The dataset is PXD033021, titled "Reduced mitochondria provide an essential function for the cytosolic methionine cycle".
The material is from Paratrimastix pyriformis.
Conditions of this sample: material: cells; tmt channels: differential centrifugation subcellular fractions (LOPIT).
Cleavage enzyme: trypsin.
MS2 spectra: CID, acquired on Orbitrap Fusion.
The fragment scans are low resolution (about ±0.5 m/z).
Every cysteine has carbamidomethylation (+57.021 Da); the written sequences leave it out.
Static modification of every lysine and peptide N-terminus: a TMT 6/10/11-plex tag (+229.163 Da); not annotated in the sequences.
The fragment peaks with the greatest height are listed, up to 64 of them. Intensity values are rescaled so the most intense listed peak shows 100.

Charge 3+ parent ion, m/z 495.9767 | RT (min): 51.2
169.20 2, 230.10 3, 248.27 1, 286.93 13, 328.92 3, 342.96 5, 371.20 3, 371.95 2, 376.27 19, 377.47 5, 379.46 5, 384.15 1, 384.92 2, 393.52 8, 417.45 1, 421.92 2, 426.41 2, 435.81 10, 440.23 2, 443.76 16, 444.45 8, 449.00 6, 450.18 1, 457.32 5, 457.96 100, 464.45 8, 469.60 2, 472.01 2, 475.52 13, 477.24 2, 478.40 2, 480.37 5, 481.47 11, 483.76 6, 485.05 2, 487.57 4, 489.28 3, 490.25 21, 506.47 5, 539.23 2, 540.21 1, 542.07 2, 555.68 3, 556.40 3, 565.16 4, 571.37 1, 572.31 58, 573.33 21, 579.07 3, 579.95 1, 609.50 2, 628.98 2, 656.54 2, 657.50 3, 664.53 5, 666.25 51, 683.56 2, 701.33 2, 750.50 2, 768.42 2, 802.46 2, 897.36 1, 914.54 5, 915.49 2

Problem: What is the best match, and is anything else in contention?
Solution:
* RGLQTEPVK (prob. 99%)

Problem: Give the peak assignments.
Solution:
* 286.93 = y3++
* 376.27 = y1+
* 457.96 = b6++
* 475.52 = y2+
* 490.25 = prec-H2O+++
* 506.47 = b7++
* 556.40 = b3+
* 572.31 = y3+
* 573.33 = y3+ isotope
* 701.33 = y4+
* 914.54 = b6+
* 915.49 = b6+ isotope

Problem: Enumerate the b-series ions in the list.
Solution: b3, b6 and b7.

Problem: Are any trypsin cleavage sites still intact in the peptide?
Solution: 1: after R1.